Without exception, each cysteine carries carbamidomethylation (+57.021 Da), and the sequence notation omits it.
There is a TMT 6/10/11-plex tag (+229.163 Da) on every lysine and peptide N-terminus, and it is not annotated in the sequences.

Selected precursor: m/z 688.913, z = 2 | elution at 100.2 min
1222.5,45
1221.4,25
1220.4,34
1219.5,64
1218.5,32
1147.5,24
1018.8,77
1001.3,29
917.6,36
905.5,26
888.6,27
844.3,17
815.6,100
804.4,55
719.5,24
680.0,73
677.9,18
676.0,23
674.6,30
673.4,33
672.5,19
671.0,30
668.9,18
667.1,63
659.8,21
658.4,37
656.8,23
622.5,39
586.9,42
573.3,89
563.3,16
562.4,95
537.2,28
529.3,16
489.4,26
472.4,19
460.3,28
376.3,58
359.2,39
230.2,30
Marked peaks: 359.2 = b1+, 376.3 = y1+, 460.3 = b2+, 562.4 = y2+, 563.3 = y2+ 13C, 573.3 = b3+, 673.4 = y3-H2O+, 680.0 = p-H2O++, 804.4 = y4+, 815.6 = b5+, 917.6 = y5+, 1018.8 = y6+
Candidate peptides: {"ETLIEWK": "probable, 95%"}
Modifications: only the fixed ones | Elemental formula: C59[13C]8H107N11[15N]2O17 | Monoisotopic mass: 1375.8117 Da | Share of listed intensity explained: 46% | Cleavages seen: 5 of 6 | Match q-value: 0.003 | Protein: Putative RNA polymerase II subunit B1 CTD phosphatase RPAP2 (RPAP2, Q8IXW5) | Residues: 372-378 | Observed mass: 1375.811 Da

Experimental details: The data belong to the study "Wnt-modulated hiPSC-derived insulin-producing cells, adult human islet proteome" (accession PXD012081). This one is from Homo sapiens. The study tests whether modulating Wnt signalling (WNT3A, WNT4, WNT5A, WNT5B, WNT5A plus WNT5B, or the tankyrase inhibitor G007-LK) helps hiPSC-derived stage 7 insulin-producing cells mature toward adult human islets. Cells from three hiPSC lines at stages S6, S7 day 7, S7 day 14 and Wnt-modulated S7 cells, together with pooled adult human islets, were compared by TMT 11-plex global proteomics. Each LC-MS run is one basic-pH fraction of a multiplexed pool, so each run holds all conditions. Sample conditions: run type: fraction series; material: hiPSC-derived pancreatic endocrine cells and adult pancreatic islets (mixed in TMT pool); extract: basic pH reversed-phase peptide fraction. The digest was prepared with trypsin. Mass spectrometer: Orbitrap Fusion. Fragmentation method: CID. Low-resolution MS/MS; allow 0.5 m/z on fragment masses.